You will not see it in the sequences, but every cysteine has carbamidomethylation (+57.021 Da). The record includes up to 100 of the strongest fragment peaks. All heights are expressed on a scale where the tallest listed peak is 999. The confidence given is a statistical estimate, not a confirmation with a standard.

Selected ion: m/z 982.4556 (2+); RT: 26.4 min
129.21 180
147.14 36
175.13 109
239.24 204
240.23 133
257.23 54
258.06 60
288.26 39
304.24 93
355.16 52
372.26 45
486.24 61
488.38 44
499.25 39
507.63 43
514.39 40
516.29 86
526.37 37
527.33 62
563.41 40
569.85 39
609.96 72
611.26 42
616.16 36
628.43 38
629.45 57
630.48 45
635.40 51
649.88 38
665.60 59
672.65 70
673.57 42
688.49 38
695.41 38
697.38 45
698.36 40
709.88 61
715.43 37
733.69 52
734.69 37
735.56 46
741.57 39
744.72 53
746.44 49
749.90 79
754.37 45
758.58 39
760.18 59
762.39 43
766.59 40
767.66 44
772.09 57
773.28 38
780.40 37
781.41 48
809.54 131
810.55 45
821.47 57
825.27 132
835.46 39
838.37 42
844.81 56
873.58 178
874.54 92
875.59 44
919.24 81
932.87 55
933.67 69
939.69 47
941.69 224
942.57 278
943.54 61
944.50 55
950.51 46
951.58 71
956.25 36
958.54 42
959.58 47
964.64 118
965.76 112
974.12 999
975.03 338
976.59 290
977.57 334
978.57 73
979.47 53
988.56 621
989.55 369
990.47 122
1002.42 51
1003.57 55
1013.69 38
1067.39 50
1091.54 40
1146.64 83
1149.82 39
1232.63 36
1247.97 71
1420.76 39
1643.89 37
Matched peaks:
175.13 y1+ +R
516.29 y4+ +NVQ
629.45 y5+ +L
873.58 y7+ +PM(ox)
1002.42 y8+ +E
1232.63 y10+ +TE
257.23 b2+ +QK
372.26 b3+ +N(deam)
1091.54 b10+
499.25 y4-NH3+
239.24 b2-H2O+
355.16 b3-NH3+
526.37 b5-H2O+
527.33 b5-NH3+
715.43 b7-NH3+
874.54 y7+ 13C
Suggested sequence: QKN(deam)GDTSTEEPM(ox)LNVQR
Confidence: 99%
Close rivals: nothing close
Modifications: deamidation on N3 and oxidation on M12
Elemental formula: C78H130N24O33S
Calculated mass: 1962.8953 Da
Matched intensity: 13%
Bond coverage: 8 of 16
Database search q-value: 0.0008
Protein: Small ribosomal subunit protein mS34 (MRPS34, P82930)
Residues: 179-195
Observed mass: 1962.897 Da
Order taken from the database: Q1-K2, G4-S7, T8-E9, P11-M12, N14-Q16

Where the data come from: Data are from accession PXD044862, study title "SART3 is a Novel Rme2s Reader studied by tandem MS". The sample analysed here came from Homo sapiens. HEK293T cells transfected with GFP-RMET, compound-treated 40 h; GFP-Trap immunoprecipitation; nano-LC (UltiMate 3000 RSLCnano) on Orbitrap Fusion, 120,000-resolution MS1, ion trap MS/MS. Conditions of this sample: strain: HEK293T; material: cells; extract: GFP-Trap immunoprecipitation. Protease: trypsin. MS instrument: Orbitrap Fusion | fragmentation: HCD. Expect fragment mass errors of up to 0.5 m/z.